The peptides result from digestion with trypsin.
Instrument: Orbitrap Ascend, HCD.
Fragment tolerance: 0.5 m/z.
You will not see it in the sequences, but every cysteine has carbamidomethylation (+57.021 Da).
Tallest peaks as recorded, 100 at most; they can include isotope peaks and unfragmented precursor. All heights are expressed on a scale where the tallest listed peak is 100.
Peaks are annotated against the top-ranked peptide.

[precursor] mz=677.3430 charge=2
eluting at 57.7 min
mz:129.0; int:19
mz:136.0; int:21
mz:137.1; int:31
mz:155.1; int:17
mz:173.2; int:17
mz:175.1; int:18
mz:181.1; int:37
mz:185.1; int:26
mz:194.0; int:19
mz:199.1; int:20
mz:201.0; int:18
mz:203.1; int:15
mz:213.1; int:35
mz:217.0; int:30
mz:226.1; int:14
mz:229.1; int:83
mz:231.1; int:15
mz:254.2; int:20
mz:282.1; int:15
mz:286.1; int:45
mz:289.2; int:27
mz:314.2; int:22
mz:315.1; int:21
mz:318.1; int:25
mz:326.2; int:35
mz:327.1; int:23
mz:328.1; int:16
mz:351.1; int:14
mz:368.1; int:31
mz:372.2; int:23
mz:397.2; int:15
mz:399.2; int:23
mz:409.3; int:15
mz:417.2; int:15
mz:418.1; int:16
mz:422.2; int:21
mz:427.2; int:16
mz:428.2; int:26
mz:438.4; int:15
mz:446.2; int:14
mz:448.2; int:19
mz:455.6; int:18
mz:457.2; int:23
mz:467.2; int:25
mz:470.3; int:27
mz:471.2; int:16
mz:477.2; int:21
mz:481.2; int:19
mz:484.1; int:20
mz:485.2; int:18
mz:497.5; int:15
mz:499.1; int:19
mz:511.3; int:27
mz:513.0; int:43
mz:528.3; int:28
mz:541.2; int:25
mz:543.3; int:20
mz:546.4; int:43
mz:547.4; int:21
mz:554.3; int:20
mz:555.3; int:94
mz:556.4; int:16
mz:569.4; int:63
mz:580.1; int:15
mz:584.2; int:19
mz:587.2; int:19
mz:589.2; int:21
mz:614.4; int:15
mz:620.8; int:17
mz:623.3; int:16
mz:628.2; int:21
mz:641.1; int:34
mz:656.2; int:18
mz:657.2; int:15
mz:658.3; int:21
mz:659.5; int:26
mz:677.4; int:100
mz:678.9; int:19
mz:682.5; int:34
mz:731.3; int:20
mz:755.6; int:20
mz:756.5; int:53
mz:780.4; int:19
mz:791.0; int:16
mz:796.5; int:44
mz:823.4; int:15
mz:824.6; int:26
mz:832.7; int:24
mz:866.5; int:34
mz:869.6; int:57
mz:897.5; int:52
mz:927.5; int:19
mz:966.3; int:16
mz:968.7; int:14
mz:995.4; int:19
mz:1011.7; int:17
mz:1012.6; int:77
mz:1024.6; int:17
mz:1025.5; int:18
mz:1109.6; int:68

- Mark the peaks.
  137.1 y1-H2O+, 155.1 y1+, 217.0 a2+, 286.1 y2+, 314.2 a3+, 399.2 y3+, 457.2 b4+, 470.3 y4+, 555.3 y10++, 569.4 y5+, 682.5 y6+, 796.5 y7+, 897.5 y8+, 1012.6 y9+, 1109.6 y10+

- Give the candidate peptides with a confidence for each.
  DEPDTNLVALMK(+8)
Match confidence: 0.99